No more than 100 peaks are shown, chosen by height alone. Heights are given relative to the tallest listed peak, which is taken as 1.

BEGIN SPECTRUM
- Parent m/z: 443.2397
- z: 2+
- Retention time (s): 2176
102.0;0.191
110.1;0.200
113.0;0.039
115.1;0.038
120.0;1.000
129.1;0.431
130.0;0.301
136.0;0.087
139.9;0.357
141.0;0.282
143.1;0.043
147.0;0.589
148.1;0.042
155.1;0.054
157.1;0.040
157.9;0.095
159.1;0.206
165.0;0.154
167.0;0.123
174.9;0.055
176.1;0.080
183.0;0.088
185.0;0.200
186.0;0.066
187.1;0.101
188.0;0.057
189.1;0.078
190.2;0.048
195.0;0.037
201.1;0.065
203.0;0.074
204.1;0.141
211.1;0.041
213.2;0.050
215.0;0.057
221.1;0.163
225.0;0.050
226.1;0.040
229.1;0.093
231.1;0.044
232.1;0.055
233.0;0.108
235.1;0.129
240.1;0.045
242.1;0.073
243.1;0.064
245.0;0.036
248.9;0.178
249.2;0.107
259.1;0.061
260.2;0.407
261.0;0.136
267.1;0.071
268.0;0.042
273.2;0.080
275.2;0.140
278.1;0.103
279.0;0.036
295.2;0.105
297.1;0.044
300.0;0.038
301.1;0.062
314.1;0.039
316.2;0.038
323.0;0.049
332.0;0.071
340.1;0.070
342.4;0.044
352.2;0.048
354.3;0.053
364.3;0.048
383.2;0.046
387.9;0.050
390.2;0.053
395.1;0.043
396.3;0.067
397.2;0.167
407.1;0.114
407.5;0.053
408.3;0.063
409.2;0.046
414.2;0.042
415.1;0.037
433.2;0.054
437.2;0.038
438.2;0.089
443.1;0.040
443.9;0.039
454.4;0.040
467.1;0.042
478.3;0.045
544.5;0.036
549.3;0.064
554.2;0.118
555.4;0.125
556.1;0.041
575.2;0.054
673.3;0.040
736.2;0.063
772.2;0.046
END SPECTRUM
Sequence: ETTFFLK, 90%
Error: +0.5 ppm
Matched intensity: 30%
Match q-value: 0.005
Protein match: ATPase family AAA domain-containing protein 5 (ATAD5, Q96QE3)
Location: 504-510
Species: Homo sapiens
Neutral mass: 884.465 Da
Residues the ladder does not order: E1-T2
Ions assigned: 120.0 -> imm. F; 147.0 -> y_1; 129.1 -> y_1-H2O; 260.2 -> y_2; 102.0 -> a_1; 554.2 -> y_4; 407.1 -> y_3; 203.0 -> a_2; 332.0 -> b_3; 231.1 -> b_2; 314.1 -> b_3-H2O

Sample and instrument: The sample under study is from Homo sapiens. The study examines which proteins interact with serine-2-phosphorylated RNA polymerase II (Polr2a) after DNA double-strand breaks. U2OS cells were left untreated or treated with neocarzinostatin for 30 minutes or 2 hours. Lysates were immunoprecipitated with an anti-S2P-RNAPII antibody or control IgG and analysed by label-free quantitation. Recorded for this sample: strain: U2OS; material: cell lysate immunoprecipitate; treatment: neocarzinostatin; time: 2 h; antibody: control IgG; extract: immunoprecipitation, on-bead digestion. Enzymatic digestion was performed using trypsin. Acquisition: HCD on Orbitrap Fusion Lumos. Fragment tolerance: 0.5 m/z.